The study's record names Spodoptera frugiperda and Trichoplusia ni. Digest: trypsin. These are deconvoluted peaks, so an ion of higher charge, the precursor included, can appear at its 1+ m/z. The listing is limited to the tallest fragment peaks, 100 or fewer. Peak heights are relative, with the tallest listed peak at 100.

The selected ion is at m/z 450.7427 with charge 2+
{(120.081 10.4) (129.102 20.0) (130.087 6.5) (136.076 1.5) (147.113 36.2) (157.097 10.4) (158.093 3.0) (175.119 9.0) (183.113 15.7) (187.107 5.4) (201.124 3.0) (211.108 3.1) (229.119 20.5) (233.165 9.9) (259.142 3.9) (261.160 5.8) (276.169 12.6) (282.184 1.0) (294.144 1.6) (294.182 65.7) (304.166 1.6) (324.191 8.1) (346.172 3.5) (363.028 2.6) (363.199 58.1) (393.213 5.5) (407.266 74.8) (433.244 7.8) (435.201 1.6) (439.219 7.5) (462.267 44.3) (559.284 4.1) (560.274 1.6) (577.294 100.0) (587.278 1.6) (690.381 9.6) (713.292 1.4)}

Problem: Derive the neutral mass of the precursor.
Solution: 899.471 Da [(m/z − 1.00728) × 2].

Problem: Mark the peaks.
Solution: 175.119 [y1 +R], 276.169 [y2 +T], 363.199 [y3 +S], 462.267 [y4 +V], 577.294 [y5 +D], 690.381 [y6 +I], 211.108 [b2 +[Gln->pyro-Glu]-QV], 324.191 [b3 +I], 439.219 [b4 +D], 158.093 [y1-NH3], 259.142 [y2-NH3], 346.172 [y3-NH3], 559.284 [y5-H2O], 560.274 [y5-NH3], 183.113 [a2], 187.107 [internal VS], 201.124 [internal ID-CO], 229.119 [internal ID]

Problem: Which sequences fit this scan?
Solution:
1. [Gln->pyro-Glu]-QVIDVSTR [99%]